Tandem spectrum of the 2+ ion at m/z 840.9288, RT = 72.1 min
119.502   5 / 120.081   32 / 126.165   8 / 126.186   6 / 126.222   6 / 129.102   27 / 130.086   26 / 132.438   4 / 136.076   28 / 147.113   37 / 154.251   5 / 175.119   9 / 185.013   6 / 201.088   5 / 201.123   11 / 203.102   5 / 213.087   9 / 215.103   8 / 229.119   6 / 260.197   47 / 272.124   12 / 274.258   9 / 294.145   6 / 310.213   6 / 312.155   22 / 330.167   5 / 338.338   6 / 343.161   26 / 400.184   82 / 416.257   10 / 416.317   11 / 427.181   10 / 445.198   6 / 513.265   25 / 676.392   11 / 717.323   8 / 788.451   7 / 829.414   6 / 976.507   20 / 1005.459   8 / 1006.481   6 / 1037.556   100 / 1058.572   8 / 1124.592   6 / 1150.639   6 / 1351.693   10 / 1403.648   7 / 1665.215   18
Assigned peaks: 147.113 = y1 +K, 260.197 = y2 +I, 676.392 = y6, 976.507 = y8 +HY, 1351.693 = y11 +DLF, 330.167 = b3 +ETV, 445.198 = b4 +D, 1005.459 = b8, 129.102 = y1-H2O, 130.086 = y1-NH3, 213.087 = b2-H2O, 312.155 = b3-H2O, 427.181 = b4-H2O, 1403.648 = b12-H2O, 203.102 = a2, 120.081 = Imm-F, 136.076 = Imm-Y
Assignment: ETVDLFHYLTSDIK
Estimated confidence: probable
Modifications: none
Molecular formula: C77H117N17O25
Precursor error: +1.4 ppm
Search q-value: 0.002
Taxon: Drosophila melanogaster
Order not shown by the fragments: E1-V3, L5-F6, H7-Y8, L9-D12

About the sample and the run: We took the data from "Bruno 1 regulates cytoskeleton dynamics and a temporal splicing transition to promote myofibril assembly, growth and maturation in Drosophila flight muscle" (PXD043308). Species: Drosophila melanogaster. Sample details: material: flight muscle. Digestion enzyme: trypsin. The mass spectrometer used was Q Exactive HF, with HCD as the fragmentation method.